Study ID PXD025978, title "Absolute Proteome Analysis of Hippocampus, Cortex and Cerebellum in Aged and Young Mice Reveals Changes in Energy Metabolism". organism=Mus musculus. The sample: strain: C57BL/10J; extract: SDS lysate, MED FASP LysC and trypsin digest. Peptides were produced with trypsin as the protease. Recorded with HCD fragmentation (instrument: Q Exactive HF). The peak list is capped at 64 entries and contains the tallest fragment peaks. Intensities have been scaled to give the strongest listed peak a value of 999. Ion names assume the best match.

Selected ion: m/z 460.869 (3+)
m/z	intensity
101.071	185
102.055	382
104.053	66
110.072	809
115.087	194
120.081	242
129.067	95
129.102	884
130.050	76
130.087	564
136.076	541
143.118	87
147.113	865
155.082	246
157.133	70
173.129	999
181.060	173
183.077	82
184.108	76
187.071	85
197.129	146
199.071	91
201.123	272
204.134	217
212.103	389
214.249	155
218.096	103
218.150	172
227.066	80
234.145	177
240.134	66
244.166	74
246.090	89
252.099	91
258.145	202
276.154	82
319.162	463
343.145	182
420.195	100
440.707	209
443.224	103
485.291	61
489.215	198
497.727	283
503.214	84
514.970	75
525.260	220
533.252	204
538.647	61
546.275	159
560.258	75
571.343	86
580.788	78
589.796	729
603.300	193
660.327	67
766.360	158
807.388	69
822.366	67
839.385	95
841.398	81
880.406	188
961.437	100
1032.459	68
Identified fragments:
y5	603.300
y6	766.360
y7	880.406
y7(2+)	440.707
y8(2+)	497.727
y9(2+)	533.252
y8-NH3(2+)	489.215
y10-NH3(2+)	560.258
b2-H2O	227.066
a1	102.055
imm(H)	110.072
imm(Y)	136.076
Sequence: EDAANNYARGHY
Confidence: 0.95
Chemical formula: C58H81N19O21